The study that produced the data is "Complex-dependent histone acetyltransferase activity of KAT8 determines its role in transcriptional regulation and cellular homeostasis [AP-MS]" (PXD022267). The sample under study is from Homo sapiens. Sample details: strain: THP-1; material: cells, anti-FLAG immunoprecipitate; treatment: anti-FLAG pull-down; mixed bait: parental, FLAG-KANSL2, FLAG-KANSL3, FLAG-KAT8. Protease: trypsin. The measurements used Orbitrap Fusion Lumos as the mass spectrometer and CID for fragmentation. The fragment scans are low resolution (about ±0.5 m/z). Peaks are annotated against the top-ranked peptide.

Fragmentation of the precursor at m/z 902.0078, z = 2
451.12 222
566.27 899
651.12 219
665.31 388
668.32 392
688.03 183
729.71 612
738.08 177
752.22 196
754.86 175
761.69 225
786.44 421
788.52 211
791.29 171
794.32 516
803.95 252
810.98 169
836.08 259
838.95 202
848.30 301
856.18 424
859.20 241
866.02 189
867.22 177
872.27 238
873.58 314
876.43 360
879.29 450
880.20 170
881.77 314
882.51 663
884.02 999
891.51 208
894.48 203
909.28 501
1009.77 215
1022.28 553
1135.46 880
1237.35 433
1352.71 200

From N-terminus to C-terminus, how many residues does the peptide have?
Number of residues: 13.

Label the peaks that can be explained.
y1 +K(tmtpro): 451.12
y2 +D: 566.27
y3 +V: 665.31
y4 +E: 794.32
y5 +D: 909.28
y6 +I: 1022.28
y7 +L: 1135.46
y10++ +PLI: 729.71
b6: 668.32
b8 +LI: 894.48
b11 +DEV: 1237.35
b12 +D: 1352.71
b6-NH3: 651.12
b8-H2O: 876.43

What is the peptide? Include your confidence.
TENPLILIDEVDK(tmtpro)
Conf.: high

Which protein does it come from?
Lon protease homolog, mitochondrial (LONP1, P36776), residues 582 to 594.

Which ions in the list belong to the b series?
b6, b8, b11 and b12.